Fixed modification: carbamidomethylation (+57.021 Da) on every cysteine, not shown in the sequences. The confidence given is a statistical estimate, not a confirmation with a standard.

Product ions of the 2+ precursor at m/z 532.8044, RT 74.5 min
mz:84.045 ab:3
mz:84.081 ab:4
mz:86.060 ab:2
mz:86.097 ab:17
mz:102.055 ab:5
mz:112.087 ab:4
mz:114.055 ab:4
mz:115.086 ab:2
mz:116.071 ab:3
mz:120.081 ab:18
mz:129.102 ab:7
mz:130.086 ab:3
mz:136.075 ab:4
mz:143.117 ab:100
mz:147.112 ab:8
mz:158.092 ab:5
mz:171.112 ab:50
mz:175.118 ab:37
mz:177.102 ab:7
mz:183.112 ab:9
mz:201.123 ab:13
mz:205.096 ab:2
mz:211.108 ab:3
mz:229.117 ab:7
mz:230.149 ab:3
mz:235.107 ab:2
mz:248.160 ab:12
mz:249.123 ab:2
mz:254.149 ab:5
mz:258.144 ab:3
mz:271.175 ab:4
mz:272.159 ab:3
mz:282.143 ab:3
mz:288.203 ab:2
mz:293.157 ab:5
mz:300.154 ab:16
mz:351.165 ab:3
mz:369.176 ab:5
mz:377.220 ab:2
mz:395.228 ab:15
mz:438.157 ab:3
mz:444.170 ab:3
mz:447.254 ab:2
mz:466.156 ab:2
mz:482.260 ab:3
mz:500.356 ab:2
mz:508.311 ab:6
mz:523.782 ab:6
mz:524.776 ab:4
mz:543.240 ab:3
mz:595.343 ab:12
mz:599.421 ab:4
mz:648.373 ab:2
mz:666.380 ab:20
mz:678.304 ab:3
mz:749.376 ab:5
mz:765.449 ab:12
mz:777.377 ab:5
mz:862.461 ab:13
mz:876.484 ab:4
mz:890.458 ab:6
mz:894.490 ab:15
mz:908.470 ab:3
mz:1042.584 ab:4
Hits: {"AVEVASLFTK": 0.90}
Modified residues: none | Calculated monoisotopic mass: 1063.5914 Da | Explained intensity: 69% | Cleavages seen: 8 of 9 | Organism: Saccharomyces cerevisiae | Measured neutral mass: 1063.594 Da
Annotation: immonium E-H2O (84.045) | immonium K-NH3 (84.081) | immonium L/I (86.097) | immonium E (102.055) | immonium F (120.081) | y1-H2O (129.102) | y1-NH3 (130.086) | a2 (143.117) | y1 (147.112) | b2 (171.112) | internal SL-H2O (183.112) | internal SL (201.123) | internal VE-H2O (211.108) | internal VE (229.117) | y2-H2O (230.149) | y2 (248.160) | internal FT (249.123) | internal VAS (258.144) | a3 (272.159) | b3-H2O (282.143) | b3 (300.154) | y3-H2O (377.220) | y3 (395.228) | y4 (508.311) | y5 (595.343) | y6-H2O (648.373) | y6 (666.380) | y7 (765.449) | y8-H2O (876.484) | y8 (894.490)

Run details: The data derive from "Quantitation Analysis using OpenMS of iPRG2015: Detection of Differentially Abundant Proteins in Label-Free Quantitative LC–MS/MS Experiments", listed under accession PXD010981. Sample origin: Saccharomyces cerevisiae. Sample details: strain: S288c (ATCC 204508); material: tryptic digest of whole cells with spiked-in protein digests; spike-in mixture: sample 1. Protease used: trypsin. Mass spectrometer Q Exactive, fragmentation HCD.